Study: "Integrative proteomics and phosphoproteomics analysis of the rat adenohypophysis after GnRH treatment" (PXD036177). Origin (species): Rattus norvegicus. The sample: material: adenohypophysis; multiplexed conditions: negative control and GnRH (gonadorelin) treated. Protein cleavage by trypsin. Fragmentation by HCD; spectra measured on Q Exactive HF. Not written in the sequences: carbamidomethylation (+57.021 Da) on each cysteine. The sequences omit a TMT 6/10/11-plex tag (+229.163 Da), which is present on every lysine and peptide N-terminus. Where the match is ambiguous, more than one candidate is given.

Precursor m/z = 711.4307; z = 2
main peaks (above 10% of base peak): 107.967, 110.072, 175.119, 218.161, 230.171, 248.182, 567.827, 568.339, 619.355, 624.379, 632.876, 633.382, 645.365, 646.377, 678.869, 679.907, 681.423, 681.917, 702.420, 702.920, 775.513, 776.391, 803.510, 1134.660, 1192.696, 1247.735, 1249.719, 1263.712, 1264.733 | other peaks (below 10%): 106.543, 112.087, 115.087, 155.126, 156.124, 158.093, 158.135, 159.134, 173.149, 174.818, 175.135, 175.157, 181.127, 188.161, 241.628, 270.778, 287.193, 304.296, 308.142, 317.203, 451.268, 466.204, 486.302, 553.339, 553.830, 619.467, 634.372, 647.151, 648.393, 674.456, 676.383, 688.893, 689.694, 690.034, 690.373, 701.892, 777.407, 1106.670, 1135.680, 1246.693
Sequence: SKEPAYIR - 90%
Modifications: only the fixed ones; Chemical formula: C59[13C]8H110N14[15N]2O17; Calculated mass: 1420.8444 Da; Precursor mass error: +1.7 ppm; Explained intensity: 47%; Backbone bonds with an ion: 6 of 7; Protein match: Unconventional myosin-Ic (Myo1c, Q63355); Residues: 598-605; Observed mass: 1420.847 Da; Residues whose order the peaks leave open: P4-A5
Fragment matches: 175.12 = y1, 702.92 = precursor-NH3++, 619.36 = y5, 230.17 = cleaved tag, 803.51 = b3, 702.42 = precursor-H2O++, 1247.74 = b7, 567.83 = b6++, 624.38 = b7++, 1134.66 = b6, 775.51 = a3, 486.30 = b5++, 1106.67 = a6, 674.46 = b2, 317.20 = b1, 158.09 = y1-NH3, 112.09 = immonium R-NH3, 553.34 = y7++, 451.27 = y3